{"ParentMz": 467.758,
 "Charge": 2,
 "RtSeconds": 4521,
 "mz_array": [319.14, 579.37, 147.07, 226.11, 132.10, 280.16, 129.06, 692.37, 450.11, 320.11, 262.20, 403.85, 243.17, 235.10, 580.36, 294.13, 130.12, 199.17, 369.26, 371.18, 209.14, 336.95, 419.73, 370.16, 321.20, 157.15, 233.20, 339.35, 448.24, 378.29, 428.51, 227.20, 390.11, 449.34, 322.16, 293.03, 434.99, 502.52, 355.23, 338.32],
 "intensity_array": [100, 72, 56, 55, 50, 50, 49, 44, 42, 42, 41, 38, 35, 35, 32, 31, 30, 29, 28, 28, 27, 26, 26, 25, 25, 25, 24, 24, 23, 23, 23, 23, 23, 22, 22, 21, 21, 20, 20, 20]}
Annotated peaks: 129.06 = y1-H2O; 147.07 = y1; 226.11 = b2-NH3; 243.17 = b2; 262.20 = y2; 319.14 = y3; 448.24 = y4-H2O; 579.37 = y5; 580.36 = y5 13C; 692.37 = y6
Best hit: NQIIFGDK - 99%
Chemical formula: C42H67N11O13; Calculated mass: 933.4920 Da; Bond coverage: 5 of 7; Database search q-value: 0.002; Protein: Proline dehydrogenase, mitochondrial (PUT1, P09368); Protein positions: 335-342; Organism: Saccharomyces cerevisiae; Precursor neutral mass: 933.501 Da; Residues whose order the peaks leave open: N1-Q2, I4-F5

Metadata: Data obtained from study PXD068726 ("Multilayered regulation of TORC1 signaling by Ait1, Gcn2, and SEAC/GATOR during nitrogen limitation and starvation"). Sample origin: Saccharomyces cerevisiae. Proteins were digested with trypsin. Instrument used: Orbitrap Fusion Lumos. Fragment tolerance: 0.5 m/z.